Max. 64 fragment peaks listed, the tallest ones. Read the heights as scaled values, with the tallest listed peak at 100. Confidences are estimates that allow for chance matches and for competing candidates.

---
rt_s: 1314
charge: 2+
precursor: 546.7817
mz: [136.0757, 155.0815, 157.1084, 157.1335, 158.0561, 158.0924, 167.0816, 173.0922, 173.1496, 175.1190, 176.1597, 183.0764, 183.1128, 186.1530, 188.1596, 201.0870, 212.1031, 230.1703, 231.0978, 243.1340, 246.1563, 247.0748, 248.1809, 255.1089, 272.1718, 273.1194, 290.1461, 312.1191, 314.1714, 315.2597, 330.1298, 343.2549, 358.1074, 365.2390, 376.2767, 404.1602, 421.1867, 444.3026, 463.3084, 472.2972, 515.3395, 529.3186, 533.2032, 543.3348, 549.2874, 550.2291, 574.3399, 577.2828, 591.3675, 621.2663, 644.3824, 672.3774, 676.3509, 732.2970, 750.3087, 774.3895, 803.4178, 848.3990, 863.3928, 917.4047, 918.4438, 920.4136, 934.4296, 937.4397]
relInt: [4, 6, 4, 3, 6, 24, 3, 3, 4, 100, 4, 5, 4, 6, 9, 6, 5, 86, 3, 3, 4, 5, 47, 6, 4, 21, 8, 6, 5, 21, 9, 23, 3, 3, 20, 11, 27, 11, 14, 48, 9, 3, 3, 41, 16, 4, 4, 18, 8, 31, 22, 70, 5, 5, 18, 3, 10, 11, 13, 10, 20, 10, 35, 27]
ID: [TMT6plex]-LEAEMDR, 99%
Formula: C42[13C]4H78N11[15N]O16S
Calculated monoisotopic mass: 1091.5484 Da
Matched intensity: 66%
Bond coverage: 6 of 6
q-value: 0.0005
Species: Rattus norvegicus
Peak identities: y1-H2O (157.11); y1-NH3 (158.09); int EA-CO (173.09); y1 (175.12); int EA-H2O (183.08); int EA (201.09); whole tag (230.17); int MD (247.07); y2-NH3 (273.12); y2 (290.15); int EAE-H2O (312.12); a1 (315.26); int EAE (330.13); b1 (343.25); y3-NH3 (404.16); y3 (421.19); a2 (444.30); b2 (472.30); a3 (515.34); y4-NH3 (533.20); b3 (543.33); y4 (550.23); y5 (621.27); a4 (644.38); b4 (672.38); y6-H2O (732.30); y6 (750.31); b5 (803.42); b6 (918.44)

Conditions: Organism: Rattus norvegicus. Recorded for this sample: material: whole brain. Digestion enzyme: trypsin. Fragmentation: HCD; instrument: Orbitrap Fusion.